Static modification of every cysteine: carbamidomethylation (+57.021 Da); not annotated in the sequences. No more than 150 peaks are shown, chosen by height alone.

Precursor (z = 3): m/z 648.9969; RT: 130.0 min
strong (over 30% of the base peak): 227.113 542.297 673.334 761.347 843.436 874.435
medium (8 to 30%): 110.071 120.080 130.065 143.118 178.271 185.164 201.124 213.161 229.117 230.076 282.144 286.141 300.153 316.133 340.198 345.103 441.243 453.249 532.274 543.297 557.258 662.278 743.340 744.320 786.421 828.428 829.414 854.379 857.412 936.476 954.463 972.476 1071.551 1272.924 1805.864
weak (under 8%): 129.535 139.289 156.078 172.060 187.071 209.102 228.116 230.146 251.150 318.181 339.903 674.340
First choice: VLNDDFGLVEGLMTTIHA
Confidence: very strong, 99%
Formula: C86H137N21O28S | Precursor mass error: +1.3 ppm | Explained intensity: 80% | Neutral mass: 1943.969 Da | Order taken from the database: V1-L2, N3-D5, F6-G7, H17-A18
Interpreted peaks: 227.11 (y2+) | 843.44 (y8+) | 673.33 (y6+) | 874.44 (b8+) | 542.30 (y5+) | 761.35 (b7+) | 185.16 (a2+) | 340.20 (y3+) | 857.41 (b8-NH3+) | 441.24 (y4+) | 972.48 (y9+) | 744.32 (b7-NH3+) | 213.16 (b2+) | 120.08 (immonium F) | 229.12 (internal VE) | 1071.55 (y10+) | 110.07 (immonium H) | 230.08 (internal ND) | 557.26 (b5+) | 453.25 (internal TTIH) | 345.10 (internal NDD) | 201.12 (internal VE-CO) | 954.46 (y9-H2O+) | 282.14 (internal EGL-H2O) | 543.30 (y5+ M+1) | 743.34 (b7-H2O+) | 786.42 (y7+) | 300.15 (internal EGL) | 286.14 (internal VEG) | 251.15 (internal IH) | 318.18 (internal FGL) | 209.10 (y2-H2O+) | 187.07 (internal EG) | 674.34 (y6+ M+1) | 228.12 (y2+ M+1)

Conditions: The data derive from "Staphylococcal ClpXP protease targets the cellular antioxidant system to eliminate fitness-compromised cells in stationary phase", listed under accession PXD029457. Biological source: Staphylococcus aureus. The study asks how Staphylococcus aureus maintains population fitness in stationary phase after growth with excess glucose, proposing that acetate-induced protein damage triggers ClpXP-dependent cell death by degrading antioxidant capacity. Proteomes of a clpP mutant and wild type were compared in stationary phase, with three biological replicates per group. Cleavage enzyme: trypsin. Spectrometer: Orbitrap Fusion Lumos.